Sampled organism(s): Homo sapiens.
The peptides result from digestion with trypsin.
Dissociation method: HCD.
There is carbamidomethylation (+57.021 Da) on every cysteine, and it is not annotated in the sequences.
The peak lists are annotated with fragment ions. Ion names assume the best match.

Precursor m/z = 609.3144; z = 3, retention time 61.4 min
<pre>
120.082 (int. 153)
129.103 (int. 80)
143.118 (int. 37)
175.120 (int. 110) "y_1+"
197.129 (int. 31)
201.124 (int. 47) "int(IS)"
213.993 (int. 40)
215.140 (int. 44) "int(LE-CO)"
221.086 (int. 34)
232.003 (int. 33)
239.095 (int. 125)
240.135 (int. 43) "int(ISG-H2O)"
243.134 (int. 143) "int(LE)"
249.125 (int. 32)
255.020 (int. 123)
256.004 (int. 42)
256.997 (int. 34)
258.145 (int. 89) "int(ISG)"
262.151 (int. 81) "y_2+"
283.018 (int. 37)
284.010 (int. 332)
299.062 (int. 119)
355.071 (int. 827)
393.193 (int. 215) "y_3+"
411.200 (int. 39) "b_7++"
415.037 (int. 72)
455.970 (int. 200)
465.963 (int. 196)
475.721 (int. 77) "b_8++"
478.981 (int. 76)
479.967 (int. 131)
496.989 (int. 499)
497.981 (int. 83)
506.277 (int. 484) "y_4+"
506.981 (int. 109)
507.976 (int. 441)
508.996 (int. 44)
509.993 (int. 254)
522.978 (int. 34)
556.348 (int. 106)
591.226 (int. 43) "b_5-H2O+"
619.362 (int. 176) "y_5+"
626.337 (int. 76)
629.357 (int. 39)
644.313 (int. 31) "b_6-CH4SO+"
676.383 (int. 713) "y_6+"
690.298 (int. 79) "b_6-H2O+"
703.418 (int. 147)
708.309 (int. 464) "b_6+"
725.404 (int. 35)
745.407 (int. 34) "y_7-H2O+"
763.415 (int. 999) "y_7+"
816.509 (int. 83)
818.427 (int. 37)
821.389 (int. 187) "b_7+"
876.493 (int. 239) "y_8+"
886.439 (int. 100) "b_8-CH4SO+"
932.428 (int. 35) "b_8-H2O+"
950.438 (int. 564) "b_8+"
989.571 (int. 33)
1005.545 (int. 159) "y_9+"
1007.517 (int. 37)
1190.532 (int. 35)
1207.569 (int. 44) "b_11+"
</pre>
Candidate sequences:
#1 KM[+15.9949]DMSVLEISGIIMSR, tentative
#2 KMDM[+15.9949]SVLEISGIIMSR, tentative
Protein's organism: Homo sapiens
Observed mass: 1824.921 Da